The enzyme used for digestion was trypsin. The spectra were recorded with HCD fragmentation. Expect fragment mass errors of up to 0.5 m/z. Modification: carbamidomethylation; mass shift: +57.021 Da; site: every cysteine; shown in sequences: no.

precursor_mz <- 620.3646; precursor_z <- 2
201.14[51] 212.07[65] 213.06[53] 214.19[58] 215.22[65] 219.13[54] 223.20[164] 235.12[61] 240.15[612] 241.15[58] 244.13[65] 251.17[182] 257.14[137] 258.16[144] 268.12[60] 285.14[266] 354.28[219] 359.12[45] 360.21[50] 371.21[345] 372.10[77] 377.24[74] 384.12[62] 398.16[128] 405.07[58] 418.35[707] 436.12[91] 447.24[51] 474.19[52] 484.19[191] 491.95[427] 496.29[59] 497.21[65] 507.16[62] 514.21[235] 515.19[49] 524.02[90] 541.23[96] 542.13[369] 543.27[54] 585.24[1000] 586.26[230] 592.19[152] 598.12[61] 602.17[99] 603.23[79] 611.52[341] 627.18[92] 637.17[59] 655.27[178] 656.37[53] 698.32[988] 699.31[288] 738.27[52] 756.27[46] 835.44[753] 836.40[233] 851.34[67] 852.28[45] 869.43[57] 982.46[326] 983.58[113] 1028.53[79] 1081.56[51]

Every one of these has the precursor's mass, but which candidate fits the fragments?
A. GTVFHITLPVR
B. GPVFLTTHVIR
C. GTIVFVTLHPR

A (GTVFHITLPVR). b and y ions matched: 17 for A, 4 for B and 5 for C.

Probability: 99%
Fragment matches: 257.14 -> y2-NH3, 258.16 -> b3, 371.21 -> y3, 372.10 -> y3+i, 377.24 -> a4, 405.07 -> b4, 418.35 -> y7^2, 484.19 -> y4, 491.95 -> y8^2, 514.21 -> a5, 541.23 -> y9^2, 542.13 -> b5, 543.27 -> b5+i, 585.24 -> y5, 586.26 -> y5+i, 611.52 -> precursor-H2O^2, 637.17 -> b6-H2O, 655.27 -> b6, 656.37 -> b6+i, 698.32 -> y6, 699.31 -> y6+i, 738.27 -> b7-H2O, 756.27 -> b7, 835.44 -> y7, 836.40 -> y7+i, 851.34 -> b8-H2O, 852.28 -> b8-H2O+i, 869.43 -> b8, 982.46 -> y8, 983.58 -> y8+i, 1081.56 -> y9